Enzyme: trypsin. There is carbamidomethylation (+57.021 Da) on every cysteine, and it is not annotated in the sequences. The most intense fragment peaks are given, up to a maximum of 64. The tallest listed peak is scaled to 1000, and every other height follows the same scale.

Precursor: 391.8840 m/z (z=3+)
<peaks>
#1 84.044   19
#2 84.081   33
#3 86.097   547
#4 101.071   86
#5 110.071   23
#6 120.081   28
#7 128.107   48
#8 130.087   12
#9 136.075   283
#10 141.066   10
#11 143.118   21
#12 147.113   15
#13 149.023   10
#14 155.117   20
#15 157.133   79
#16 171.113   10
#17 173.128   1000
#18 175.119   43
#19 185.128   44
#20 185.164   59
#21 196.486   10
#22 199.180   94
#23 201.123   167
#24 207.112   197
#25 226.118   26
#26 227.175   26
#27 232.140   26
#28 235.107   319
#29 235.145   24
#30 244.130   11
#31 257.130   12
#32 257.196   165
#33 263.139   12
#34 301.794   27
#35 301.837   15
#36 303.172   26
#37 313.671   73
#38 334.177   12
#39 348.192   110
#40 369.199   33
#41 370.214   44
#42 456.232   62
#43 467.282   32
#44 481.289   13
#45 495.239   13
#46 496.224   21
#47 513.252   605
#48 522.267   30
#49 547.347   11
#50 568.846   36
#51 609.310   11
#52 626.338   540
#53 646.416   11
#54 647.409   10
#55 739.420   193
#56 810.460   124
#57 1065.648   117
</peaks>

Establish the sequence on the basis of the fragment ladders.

The neutral mass of the precursor (m/z 391.8840, 3+) is 1172.630 Da.

Reading from the C-terminal end, the y series starts at water plus a proton (19.018):
y1 175.119: +156.101 = R
y2 232.140: +57.021 = G
y3 369.199: +137.059 = H
y4 456.232: +87.033 = S
y5 513.252: +57.020 = G
y6 626.338: +113.086 = L/I
y7 739.420: +113.082 = L/I
y8 810.460: +71.040 = A
MH+ exceeds the last y ion by 363.18, corresponding to a stretch that the mass alone does not identify

Combined: {363.18}ALLGSHGR. These steps give only the mass of each gap. Mass does not tell L from I, so L stands for either.

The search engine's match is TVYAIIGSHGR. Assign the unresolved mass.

- TVY: calculated 363.179, observed 363.18
The whole peptide comes to 1172.630 Da, against 1172.630 measured.

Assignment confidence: 0.99
Interpreted peaks: 86.097 imm(L/I), 110.071 imm(H), 136.075 imm(Y), 143.118 internal IG-CO, 157.133 internal AI-CO, 171.113 internal IG, 173.128 a2, 175.119 y1, 185.128 internal AI, 199.180 internal II-CO, 201.123 b2, 207.112 internal YA-CO, 227.175 internal II, 232.140 y2, 235.107 internal YA, 235.145 internal VY-CO, 257.130 y5++, 263.139 internal VY, 313.671 y6++, 334.177 internal VYA, 348.192 internal YAI, 369.199 y3, 370.214 y7++, 456.232 y4, 495.239 y5-H2O, 496.224 y5-NH3, 513.252 y5, 609.310 y6-NH3, 626.338 y6, 739.420 y7, 810.460 y8